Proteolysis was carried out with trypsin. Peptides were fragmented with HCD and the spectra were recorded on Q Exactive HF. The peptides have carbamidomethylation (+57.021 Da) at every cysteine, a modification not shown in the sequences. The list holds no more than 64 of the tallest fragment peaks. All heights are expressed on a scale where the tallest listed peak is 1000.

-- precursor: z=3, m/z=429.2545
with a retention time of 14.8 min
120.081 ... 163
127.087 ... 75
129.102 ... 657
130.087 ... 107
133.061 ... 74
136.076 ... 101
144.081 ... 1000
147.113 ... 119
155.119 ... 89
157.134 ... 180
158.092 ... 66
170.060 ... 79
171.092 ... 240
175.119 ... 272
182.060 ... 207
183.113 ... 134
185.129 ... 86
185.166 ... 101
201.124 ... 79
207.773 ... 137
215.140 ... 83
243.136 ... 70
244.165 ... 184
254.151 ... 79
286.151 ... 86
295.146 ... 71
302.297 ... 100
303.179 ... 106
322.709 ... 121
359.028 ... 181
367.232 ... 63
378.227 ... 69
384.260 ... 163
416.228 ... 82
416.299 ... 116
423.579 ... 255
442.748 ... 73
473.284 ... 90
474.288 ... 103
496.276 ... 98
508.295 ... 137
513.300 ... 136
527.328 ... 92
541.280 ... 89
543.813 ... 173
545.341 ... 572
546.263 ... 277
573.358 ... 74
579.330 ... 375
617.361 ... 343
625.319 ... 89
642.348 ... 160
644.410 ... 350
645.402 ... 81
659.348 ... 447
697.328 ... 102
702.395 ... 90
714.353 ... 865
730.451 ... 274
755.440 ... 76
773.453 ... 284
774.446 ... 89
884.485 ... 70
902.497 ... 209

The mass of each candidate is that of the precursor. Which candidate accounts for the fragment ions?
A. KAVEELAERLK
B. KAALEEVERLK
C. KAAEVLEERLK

Select B (KAALEEVERLK). The number of matched b and y ions is 5 for A, 13 for B and 6 for C.

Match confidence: almost certain, 99%
Assignments:
mz,ion
147.11,y1
416.30,y3
545.34,y4
644.41,y5
322.71,y5^2
773.45,y6
902.50,y7
508.30,y8^2
543.81,y9^2
579.33,y10^2
384.26,b4
513.30,b5
642.35,b6
129.10,y1-H2O
130.09,y1-NH3
527.33,y4-H2O
755.44,y6-H2O
378.23,y6-H2O^2
884.49,y7-H2O
442.75,y7-H2O^2
183.11,b2-NH3
254.15,b3-NH3
127.09,b3-H2O^2
367.23,b4-NH3
496.28,b5-NH3
625.32,b6-NH3
423.58,p-NH3^3